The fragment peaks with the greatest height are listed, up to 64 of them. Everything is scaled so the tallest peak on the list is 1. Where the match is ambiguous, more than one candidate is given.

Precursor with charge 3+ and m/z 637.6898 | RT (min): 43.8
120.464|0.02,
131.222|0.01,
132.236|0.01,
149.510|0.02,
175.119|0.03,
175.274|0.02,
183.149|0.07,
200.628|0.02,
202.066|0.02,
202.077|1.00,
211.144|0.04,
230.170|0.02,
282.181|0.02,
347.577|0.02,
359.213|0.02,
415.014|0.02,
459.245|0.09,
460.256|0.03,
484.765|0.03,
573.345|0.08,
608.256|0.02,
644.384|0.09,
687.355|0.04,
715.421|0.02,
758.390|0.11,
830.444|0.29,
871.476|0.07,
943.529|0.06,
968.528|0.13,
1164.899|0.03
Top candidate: [+229.1629]-ETLAADLPLAIDHFR
How sure: tentative, 60%
Next best: [+229.1629]-ETLAADIPLAIDHFR (tentative, 40%)
I/L variants: identical fragment masses.
Neutral mass: 1910.048 Da
Peaks accounted for for the leading candidate: y1 at 175.12, y3 at 459.25, y5 at 687.36, y6 at 758.39, y7 at 871.48, y8 at 968.53, y8++ at 484.77, b1 at 359.21, b2 at 460.26, b3 at 573.35, b4 at 644.38, b5 at 715.42, b6 at 830.44, b7 at 943.53, internal LP-CO at 183.15, internal LP at 211.14, internal PLA at 282.18, whole tag at 230.17

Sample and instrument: This one is from Chryseobacterium sp. P567. Sample conditions: strain: WX1; material: cells; time: 24 h; medium: doxycycline degradation medium. Enzyme used for proteolysis: trypsin. Acquisition: HCD on Orbitrap Exploris 480.